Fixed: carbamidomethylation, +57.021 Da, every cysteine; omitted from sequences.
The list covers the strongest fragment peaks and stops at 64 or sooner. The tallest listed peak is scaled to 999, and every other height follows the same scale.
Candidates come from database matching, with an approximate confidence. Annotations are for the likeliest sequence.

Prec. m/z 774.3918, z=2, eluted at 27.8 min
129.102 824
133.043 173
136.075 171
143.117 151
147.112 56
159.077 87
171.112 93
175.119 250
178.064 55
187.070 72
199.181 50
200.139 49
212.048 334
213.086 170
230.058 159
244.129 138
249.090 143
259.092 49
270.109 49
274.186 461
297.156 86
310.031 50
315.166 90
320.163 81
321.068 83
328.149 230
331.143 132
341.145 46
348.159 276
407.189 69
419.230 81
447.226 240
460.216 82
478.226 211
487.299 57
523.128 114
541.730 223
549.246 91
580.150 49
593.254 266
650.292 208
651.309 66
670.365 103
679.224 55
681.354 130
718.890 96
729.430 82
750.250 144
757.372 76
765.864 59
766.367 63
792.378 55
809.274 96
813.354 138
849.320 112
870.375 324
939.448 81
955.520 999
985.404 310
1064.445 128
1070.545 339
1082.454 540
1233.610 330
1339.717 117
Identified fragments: 175.119: y1; 487.299: y4; 729.430: y6; 955.520: y8; 1070.545: y9; 1233.610: y10; 681.354: y11++; 187.070: b2; 315.166: b3; 478.226: b4; 593.254: b5; 297.156: b3-H2O; 460.216: b4-H2O; 159.077: a2; 407.189: internal KYD; 136.075: imm Y
Match: DAKYDPELEAQIR
Certainty: 0.99
Mods: none; Molecular formula: C67H106N18O24; Measured neutral mass: 1546.769 Da; Stretches of unproven order: D1-A2, P6-E7, L8-E9, A10-I12

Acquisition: Protease for the digest: trypsin. The technique used to fragment the peptides was HCD.